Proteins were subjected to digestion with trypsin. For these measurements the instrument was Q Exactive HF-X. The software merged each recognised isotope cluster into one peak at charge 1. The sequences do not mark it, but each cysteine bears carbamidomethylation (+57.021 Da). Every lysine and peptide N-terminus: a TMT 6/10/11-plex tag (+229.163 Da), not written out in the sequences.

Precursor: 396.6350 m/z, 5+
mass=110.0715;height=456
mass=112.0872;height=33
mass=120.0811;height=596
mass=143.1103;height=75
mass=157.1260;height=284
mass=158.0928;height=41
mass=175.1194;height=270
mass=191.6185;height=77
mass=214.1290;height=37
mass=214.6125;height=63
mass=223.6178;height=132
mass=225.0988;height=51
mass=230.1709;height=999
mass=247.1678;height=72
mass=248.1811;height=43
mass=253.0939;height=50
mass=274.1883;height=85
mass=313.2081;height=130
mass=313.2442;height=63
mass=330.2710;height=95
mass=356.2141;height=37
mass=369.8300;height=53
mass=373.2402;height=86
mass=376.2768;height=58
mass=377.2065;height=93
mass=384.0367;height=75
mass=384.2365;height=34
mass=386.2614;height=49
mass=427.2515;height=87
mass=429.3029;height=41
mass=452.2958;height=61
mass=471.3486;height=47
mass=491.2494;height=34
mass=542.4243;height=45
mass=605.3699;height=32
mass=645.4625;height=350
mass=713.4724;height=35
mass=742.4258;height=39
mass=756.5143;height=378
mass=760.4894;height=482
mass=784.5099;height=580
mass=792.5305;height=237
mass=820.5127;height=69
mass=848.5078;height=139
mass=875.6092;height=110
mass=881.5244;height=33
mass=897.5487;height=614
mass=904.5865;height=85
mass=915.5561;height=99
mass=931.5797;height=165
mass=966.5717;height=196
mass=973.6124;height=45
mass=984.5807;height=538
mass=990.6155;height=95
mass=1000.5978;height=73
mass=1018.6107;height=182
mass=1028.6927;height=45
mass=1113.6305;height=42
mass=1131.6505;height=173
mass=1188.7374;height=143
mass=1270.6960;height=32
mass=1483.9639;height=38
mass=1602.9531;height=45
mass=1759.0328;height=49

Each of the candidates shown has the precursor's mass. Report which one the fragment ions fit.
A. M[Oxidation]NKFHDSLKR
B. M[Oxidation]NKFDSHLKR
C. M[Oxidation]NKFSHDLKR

Final answer: C, M[Oxidation]NKFSHDLKR.

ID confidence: very high, 99%
Identified fragments:
m/z 175.1194: y1
m/z 645.4625: y3
m/z 760.4894: y4
m/z 897.5487: y5
m/z 984.5807: y6
m/z 1131.6505: y7
m/z 1602.9531: y9
m/z 377.2065: b1
m/z 491.2494: b2
m/z 848.5078: b3
m/z 158.0928: y1-17
m/z 966.5717: y6-18
m/z 1113.6305: y7-18
m/z 427.2515: b2-64
m/z 784.5099: b3-64
m/z 931.5797: b4-64
m/z 1018.6107: b5-64
m/z 1270.6960: b7-64
m/z 820.5127: a3
m/z 225.0988: internal SH
m/z 253.0939: internal HD
m/z 471.3486: internal LK
m/z 110.0715: imm. H
m/z 112.0872: imm. R-17
m/z 120.0811: imm. F
m/z 230.1709: intact tag